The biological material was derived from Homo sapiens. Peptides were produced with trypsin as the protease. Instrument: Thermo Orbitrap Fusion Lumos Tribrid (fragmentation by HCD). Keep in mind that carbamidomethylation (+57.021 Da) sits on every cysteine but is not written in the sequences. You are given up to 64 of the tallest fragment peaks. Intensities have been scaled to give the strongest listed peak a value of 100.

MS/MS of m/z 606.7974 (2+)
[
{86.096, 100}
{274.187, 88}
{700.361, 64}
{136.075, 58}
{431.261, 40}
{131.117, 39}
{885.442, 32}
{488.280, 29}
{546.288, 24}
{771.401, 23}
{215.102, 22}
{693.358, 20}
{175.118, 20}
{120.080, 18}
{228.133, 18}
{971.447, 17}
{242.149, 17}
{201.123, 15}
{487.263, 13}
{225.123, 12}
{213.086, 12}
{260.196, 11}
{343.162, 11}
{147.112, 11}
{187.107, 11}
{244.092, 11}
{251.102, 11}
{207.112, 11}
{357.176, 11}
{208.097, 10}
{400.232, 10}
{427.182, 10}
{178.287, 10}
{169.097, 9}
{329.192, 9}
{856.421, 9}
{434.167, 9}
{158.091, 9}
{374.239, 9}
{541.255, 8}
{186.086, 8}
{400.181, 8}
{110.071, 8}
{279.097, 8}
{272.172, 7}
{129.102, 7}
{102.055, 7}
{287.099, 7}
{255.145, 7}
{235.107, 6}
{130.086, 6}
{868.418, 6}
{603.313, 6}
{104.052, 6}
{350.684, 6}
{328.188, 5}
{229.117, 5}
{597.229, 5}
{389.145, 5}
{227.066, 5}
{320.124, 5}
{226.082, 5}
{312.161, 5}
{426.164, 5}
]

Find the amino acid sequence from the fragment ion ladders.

The neutral mass is 1211.580 Da for the 2+ precursor at m/z 606.7974.

y ions, from the C-terminus, starting at water plus a proton (19.018):
y1 147.112: +128.094 = K
y2 260.196: +113.084 = L/I
y3 374.239: +114.043 = N
y4 431.261: +57.022 = G
y5 546.288: +115.027 = D
y6 693.358: +147.070 = F
y7 856.421: +163.063 = Y
y8 971.447: +115.026 = D
Delta (MH+ - last y): 241.14 = a gap, perhaps L/I + Q

From the N-terminus, the b series, with one proton (1.007) as its origin:
b2 242.149: +241.142 = a gap, perhaps L/I + Q
b3 357.176: +115.027 = D

These steps get as far as [gap 241.142]DYFDGNLK, leaving the gaps open. L = Leu or Ile.

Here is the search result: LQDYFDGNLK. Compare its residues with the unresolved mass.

LQ accounts for the 241.142 gap (calc. 241.143).
Whole peptide: calculated 1211.582 Da, measured 1211.580.

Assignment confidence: firm, 99%
Peak assignments: imm(L/I) (86.096), imm(Y) (136.075), y4 (431.261), y5 (546.288), y6 (693.358), imm(F) (120.080), y8 (971.447), b2 (242.149), b2-NH3 (225.123), y2 (260.196), y1 (147.112), b3 (357.176), y7 (856.421), internal-FDGN (434.167), y3 (374.239), y9-H2O²⁺ (541.255), internal-DGNL (400.181), y1-H2O (129.102), internal-DGN (287.099), y1-NH3 (130.086), internal-FDG (320.124), internal-DYF (426.164)